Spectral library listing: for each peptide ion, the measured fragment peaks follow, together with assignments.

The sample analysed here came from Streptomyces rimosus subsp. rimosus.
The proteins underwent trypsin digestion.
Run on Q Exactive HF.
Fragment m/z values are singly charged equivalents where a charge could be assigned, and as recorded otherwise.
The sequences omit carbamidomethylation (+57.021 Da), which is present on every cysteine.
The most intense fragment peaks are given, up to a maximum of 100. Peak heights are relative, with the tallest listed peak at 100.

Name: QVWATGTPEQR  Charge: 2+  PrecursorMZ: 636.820
88.0401:6
101.0716:10 (a1)
110.0718:21
129.0662:3
129.1027:10
130.0657:4
130.0865:4
136.0760:3
141.0662:7 (internal TG-H2O)
143.1180:4
147.1130:8
155.1183:5
157.1336:6
158.0928:24 (y1-NH3)
159.0775:4 (internal TG)
159.0919:48 (imm W)
169.0610:5
171.1133:5
171.1496:3
173.0922:3 (internal AT)
173.1290:5
175.1194:25 (y1)
182.1292:29
183.1133:28
185.1291:9
186.0877:31
187.0715:4
187.0869:11
187.1443:3
200.1397:66 (a2)
210.1240:26 (b2-H2O)
211.1084:4 (b2-NH3)
217.1370:5
228.1348:29 (b2)
230.1310:4
234.1459:4
244.1665:5
245.1324:4
257.1246:5
284.0900:3
286.1527:3 (y2-NH3)
299.1723:4
301.1137:10
302.1544:5
303.1795:18 (y2)
305.1834:5
327.1330:3
338.1825:4
359.1689:3 (internal WAT)
369.1963:4
372.1518:6
396.2032:6 (b3-H2O)
397.1882:27 (b3-NH3)
414.2139:8 (b3)
416.2119:3
434.2254:10
436.2237:3
459.2574:11
467.2405:6 (b4-H2O)
468.2267:7 (b4-NH3)
485.2514:4 (b4)
512.2475:11 (y4-NH3)
529.2758:35 (y4)
533.2944:6
569.2773:3 (b5-NH3)
576.3087:3
619.3044:6
646.3759:6
669.3348:6 (y6-H2O)
687.3453:51 (y6)
731.3705:3
744.3593:5
761.3751:4
770.3713:6
788.3910:63 (y7)
802.4072:4
803.4216:3
831.4585:17
841.4170:9 (b8)
859.4279:59 (y8)
870.4323:4
871.4354:13
902.4938:12
939.4650:6
941.4499:3
968.5202:5
969.5084:3
973.5339:8
975.4734:7
1001.4804:4
1010.4745:5
1026.5070:7
1027.4915:3 (y9-H2O)
1028.4968:4 (y9-H2O M+1)
1045.5077:100 (y9)
1070.5481:3
1088.5577:12
1105.5778:3
1254.6248:20
1271.6808:31
Estimated probability: 0.99

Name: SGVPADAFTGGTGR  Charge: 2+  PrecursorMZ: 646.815
101.0718:16
102.0554:4
104.0537:10
110.0720:24
112.0873:3 (imm R-NH3)
113.0711:3
115.0867:4
120.0811:5 (imm F)
129.1030:11
130.0866:2
136.0768:5
141.1029:18
143.0816:4
145.0617:5 (b2)
147.1132:5
155.0815:2
157.1337:4
158.0930:4 (y1-NH3)
159.0772:2
169.0978:18
171.1134:5
171.1492:2
173.1286:2
175.1196:26 (y1)
177.0870:4
185.1288:3
185.1650:3
186.1241:3
191.0822:6
195.0887:6
197.1282:2
199.1081:5
201.1237:3
204.1345:2
211.1449:3
226.1185:3 (b3-H2O)
235.1191:2
242.1501:6
244.1299:6 (b3)
244.1655:2
246.1566:4
249.0979:2
255.1448:4
256.1668:4
272.1732:11
279.1346:3
284.1258:27 (internal PAD)
304.1628:4
306.1215:4
327.1659:5
341.1842:2 (b4)
341.2203:2
355.1625:14 (internal PADA)
371.2412:2
377.1570:2
413.1783:2
430.1981:2
447.2318:17 (y5)
458.6832:2
474.2339:3
496.7395:2
502.2302:3 (internal PADAF)
511.2520:4
541.3478:14
548.2808:29 (y6)
551.7614:2
554.2581:10
557.7866:3
584.2870:4
629.3187:7
637.3129:3
649.2549:2
656.3772:9
674.3105:2
691.3170:18
695.3484:29 (y7)
697.3724:2
766.3858:25 (y8)
771.4009:17
775.3683:5
804.4002:8
850.4409:4
876.4009:3
881.4114:43 (y9)
908.4606:41
910.4341:2
935.4312:2 (y10-NH3)
952.4553:30 (y10)
990.4536:4
991.4724:2
992.4644:12
1019.5007:15
1019.5093:7
1031.4888:4 (y11-H2O)
1036.5223:11
1049.5039:100 (y11)
1103.4923:10
1149.5909:3
1178.5192:2
1292.6982:81
Estimated probability: 0.99

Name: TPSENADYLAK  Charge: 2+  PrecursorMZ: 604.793
84.0452:8 (imm E-H2O)
84.0817:30 (imm K-NH3)
86.0973:62 (imm L/I)
87.0558:5 (imm N)
101.0717:6
102.0555:5 (imm E)
110.0720:36
112.0873:5
116.0710:4
120.0809:5
127.0869:4
129.1028:49 (y1-H2O)
130.0869:28 (y1-NH3)
136.0763:25 (imm Y)
147.1134:55 (y1)
153.1028:7
155.0820:6
157.0979:18 (internal PS-CO)
157.1336:5 (internal LA-CO)
158.0926:4 (internal NA-CO)
167.0822:7 (internal PS-H2O)
171.0767:5
171.1134:75 (a2)
175.1196:43
181.0978:6 (b2-H2O)
185.0927:23 (internal PS)
185.1288:4 (internal LA)
185.1651:9
186.0873:7 (internal NA)
189.0877:12 (internal SE-CO)
199.0713:4 (internal SE-H2O)
199.1084:50 (b2)
200.1398:11 (y2-H2O)
201.1236:3 (y2-NH3)
213.0878:6
213.1604:5
217.0825:13 (internal SE)
218.1507:61 (y2)
228.1348:3
268.1288:12 (b3-H2O)
277.1550:3 (internal YL)
279.0977:3 (internal DY)
284.1248:9
286.1400:10 (b3)
296.1243:9 (internal PSE-H2O)
301.1169:5 (internal NAD)
302.1353:11
312.1804:9
314.1345:8 (internal PSE)
328.6968:26
331.1257:4 (internal SEN)
331.2352:26 (y3)
341.2193:3
350.1350:4 (internal ADY)
369.2152:4
392.1819:4 (internal DYL)
397.1721:4 (b4-H2O)
401.2141:4
402.1620:4 (internal SENA)
412.1531:6
415.1819:3 (b4)
428.1810:8 (internal PSEN)
463.2185:3 (internal ADYL)
464.1808:9 (internal NADY)
494.2993:38 (y4)
499.7753:5
517.1890:6
538.2742:14
549.3036:4
565.2268:3
577.2615:3
587.2671:8
597.2206:3
609.3265:16 (y5)
614.2423:12 (internal PSENAD)
662.2422:4
663.2313:3
680.2526:9
680.3608:22 (y6)
694.3665:27
697.2780:3 (b7-H2O)
715.2916:16 (b7)
777.3143:7
793.4420:13
794.4114:49 (y7)
797.3825:5
860.3458:6 (b8-H2O)
861.3375:4
878.3555:6 (b8)
905.4391:5 (y8-H2O)
923.4488:31 (y8)
981.5061:3
992.4777:6 (y9-H2O)
993.4573:6 (y9-NH3)
1010.4824:100 (y9)
1020.4590:7
1089.5225:6 (y10-H2O)
1107.5345:91 (y10)
1190.5754:9
1207.5540:31
Estimated probability: 0.99

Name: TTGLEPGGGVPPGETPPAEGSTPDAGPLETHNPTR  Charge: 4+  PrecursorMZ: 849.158
242.1143:1 (b3-H2O)
260.1248:2 (b3)
269.1252:3 (internal PGGG)
284.1252:3 (internal EPG)
304.1628:1
329.1938:2
340.1985:5
341.2209:1
345.2115:1
368.1943:8 (internal PGGGV)
373.2186:10 (y3)
381.1765:8 (internal PPGE)
385.1732:1 (internal PGET)
395.1942:4 (internal PPAE)
400.2281:1
438.1875:1
454.2306:3
464.2144:11
469.2374:2
479.2210:2
482.2273:19 (internal PPGET)
487.2629:6 (y4)
502.2506:4 (b5)
528.2949:2
539.2458:2 (internal PPAEGS)
579.2891:2
622.2805:2
624.3216:5 (y5)
640.2942:3
657.3359:2
680.3174:1
725.3701:11 (y6)
748.3654:3
758.3772:5
770.3676:4 (b9)
805.3860:2
821.4077:2
831.3932:3
840.8893:2
841.4146:4
851.4244:3 (b10-H2O)
852.3745:7
854.4108:9 (y7)
869.4379:20 (b10)
905.4160:2
923.4148:2
945.4100:5
966.4772:1 (b11)
967.4929:3 (y8)
972.4508:1
980.4278:5
983.4684:1
1002.4535:1
1003.4685:2
1036.4503:4
1064.5499:22 (y9)
1074.4978:1
1092.4781:2
1103.5067:4
1121.5559:14
1121.5726:8 (y10)
1123.5499:1
1137.5055:10
1192.6090:21 (y11)
1236.5618:2
1254.6025:1
1263.1100:2 (y25(2+))
1264.0824:1
1271.5863:3
1277.6118:4
1293.5897:7
1300.5714:3
1307.6241:3 (y12)
1322.6490:2
1332.6339:1 (b15-H2O)
1333.6040:2
1350.6508:6 (b15)
1357.5905:14
1404.6873:42 (y13)
1407.6627:1
1414.6752:4
1452.6595:3
1470.6757:15
1505.7264:5 (y14)
1567.8048:2
1649.7542:2
1649.7870:5 (y16)
1777.8322:7
1849.8511:4 (y18)
1928.9128:2 (y19-H2O)
1946.9250:25 (y19)
2025.9607:9 (y20-H2O)
2043.9750:100 (y20)
2145.0171:4 (y21)
2409.1008:2 (b27-H2O)
2427.1116:2 (b27)
2506.1663:4
2508.1465:1 (y25-NH3)
2525.1973:12 (y25)
2545.2690:24
Estimated probability: 0.99